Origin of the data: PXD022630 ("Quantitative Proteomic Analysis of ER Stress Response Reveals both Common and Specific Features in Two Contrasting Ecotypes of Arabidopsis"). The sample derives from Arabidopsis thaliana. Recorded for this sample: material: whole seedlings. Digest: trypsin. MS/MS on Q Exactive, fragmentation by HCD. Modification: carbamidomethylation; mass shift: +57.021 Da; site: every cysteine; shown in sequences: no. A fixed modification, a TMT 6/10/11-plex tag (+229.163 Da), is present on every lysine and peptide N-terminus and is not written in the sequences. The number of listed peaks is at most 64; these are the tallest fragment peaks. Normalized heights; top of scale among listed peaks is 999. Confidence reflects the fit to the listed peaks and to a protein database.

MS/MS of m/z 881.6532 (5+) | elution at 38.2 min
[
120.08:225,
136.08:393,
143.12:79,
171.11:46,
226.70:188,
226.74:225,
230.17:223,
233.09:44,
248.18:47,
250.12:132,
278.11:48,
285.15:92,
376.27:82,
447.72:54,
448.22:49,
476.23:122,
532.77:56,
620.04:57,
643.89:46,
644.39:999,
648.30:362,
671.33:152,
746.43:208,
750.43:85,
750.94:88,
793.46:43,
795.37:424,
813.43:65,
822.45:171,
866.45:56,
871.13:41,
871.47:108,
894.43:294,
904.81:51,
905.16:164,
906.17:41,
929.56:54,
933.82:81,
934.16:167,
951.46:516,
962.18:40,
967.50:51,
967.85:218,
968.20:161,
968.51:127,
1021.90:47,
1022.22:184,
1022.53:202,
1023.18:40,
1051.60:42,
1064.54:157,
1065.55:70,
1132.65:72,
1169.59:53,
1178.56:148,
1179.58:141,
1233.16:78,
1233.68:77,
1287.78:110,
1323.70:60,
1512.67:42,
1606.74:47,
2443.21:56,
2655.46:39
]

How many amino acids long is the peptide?
Residue count: 30.

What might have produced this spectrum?
DSTDFVGLNYYTSTFSNYNEKPDPSKPSWK - almost certain, 99%

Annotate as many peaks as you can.
644.39	y7^2
951.46	b7
795.37	b5
136.08	immonium Y
648.30	b4
894.43	b6
120.08	immonium F
230.17	tag ion
746.43	y4
934.16	y18^3 iso1
1064.54	b8
1178.56	b9
250.12	int NY-CO
1287.78	y7
871.47	y16^3 iso1
285.15	int GLN
750.94	y9^2 iso1
750.43	y9^2
376.27	y1
933.82	y18^3
143.12	int GL-CO
1065.55	b8 iso1
866.45	a6
967.50	y19^3
904.81	y17^3
448.22	int GLNY
278.11	int NY
171.11	int GL
871.13	y16^3